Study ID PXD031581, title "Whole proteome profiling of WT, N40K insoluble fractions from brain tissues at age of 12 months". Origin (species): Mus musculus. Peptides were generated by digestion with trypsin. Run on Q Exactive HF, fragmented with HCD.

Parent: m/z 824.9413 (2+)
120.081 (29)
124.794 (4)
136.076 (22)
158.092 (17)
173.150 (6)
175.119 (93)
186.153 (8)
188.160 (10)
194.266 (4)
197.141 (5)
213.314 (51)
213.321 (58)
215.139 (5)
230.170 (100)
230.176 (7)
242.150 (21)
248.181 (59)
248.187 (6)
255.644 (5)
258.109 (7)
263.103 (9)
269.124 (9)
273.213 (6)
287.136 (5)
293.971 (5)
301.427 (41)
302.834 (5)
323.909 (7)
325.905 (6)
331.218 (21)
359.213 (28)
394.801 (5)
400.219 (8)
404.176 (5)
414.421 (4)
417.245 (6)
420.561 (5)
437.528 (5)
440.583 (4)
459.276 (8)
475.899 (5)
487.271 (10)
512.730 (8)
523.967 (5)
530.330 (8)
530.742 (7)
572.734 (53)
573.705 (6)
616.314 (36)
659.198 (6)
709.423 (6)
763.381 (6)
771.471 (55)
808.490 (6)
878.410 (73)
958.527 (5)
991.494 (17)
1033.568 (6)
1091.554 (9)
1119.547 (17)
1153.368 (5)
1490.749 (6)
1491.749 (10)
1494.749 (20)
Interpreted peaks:
- 230.17: whole tag
- 175.12: y1
- 878.41: b5
- 771.47: y6
- 616.31: b3
- 120.08: immonium F
- 359.21: b1
- 331.22: a1
- 242.15: internal LQ
- 991.49: b6
- 1119.55: b7
- 158.09: y1-NH3
- 487.27: b2
- 1091.55: a7
- 263.10: internal FD
- 459.28: a2
- 530.33: y4
- 400.22: y3-NH3
- 258.11: internal QE
- 417.25: y3
- 1033.57: y8
- 763.38: b4
- 287.14: y2-NH3
Likeliest peptide: [TMT6plex]-EQEFDLQLLER (confident)
Mods: a TMT 6/10/11-plex tag on the N-terminus; Elemental formula: C70[13C]4H118N17[15N]O24; Precursor error: +0.6 ppm; Backbone bonds with an ion: 9 of 10; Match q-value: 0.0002